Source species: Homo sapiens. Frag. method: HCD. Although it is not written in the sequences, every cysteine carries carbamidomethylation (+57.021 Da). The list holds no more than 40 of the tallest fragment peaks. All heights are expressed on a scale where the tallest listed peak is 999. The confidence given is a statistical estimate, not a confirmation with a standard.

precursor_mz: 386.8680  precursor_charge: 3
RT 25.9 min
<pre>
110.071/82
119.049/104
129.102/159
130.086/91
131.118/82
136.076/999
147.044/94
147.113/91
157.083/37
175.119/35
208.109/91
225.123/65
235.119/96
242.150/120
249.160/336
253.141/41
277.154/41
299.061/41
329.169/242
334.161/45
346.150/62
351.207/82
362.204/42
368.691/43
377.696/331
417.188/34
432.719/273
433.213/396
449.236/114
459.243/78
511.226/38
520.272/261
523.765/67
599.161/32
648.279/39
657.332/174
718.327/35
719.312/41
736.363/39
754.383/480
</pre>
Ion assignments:
m/z 136.08: immonium Y
m/z 754.38: y8
m/z 433.21: y9-NH3^2+
m/z 249.16: a2
m/z 377.70: y8^2+
m/z 432.72: y9-H2O^2+
m/z 520.27: y6
m/z 329.17: y7^2+
m/z 657.33: y7
m/z 129.10: y1-H2O
m/z 242.15: internal LQ
m/z 449.24: y5
m/z 235.12: internal PH
m/z 147.11: y1
m/z 130.09: y1-NH3
m/z 110.07: immonium H
m/z 225.12: y5^2+
m/z 368.69: y8-H2O^2+
m/z 362.20: y4
m/z 277.15: b2
Best candidate: YLQPHASSGAK
Estimated confidence: secure, 99%
Elemental formula: C51H79N15O16 | Calculated mass: 1157.5829 Da | Mass error: -0.6 ppm | Backbone bonds with an ion: 7 of 10 | Protein match: WD repeat-containing protein 48 (WDR48, Q8TAF3) | Position in protein: 568-578 | Species: Homo sapiens | Neutral mass: 1157.582 Da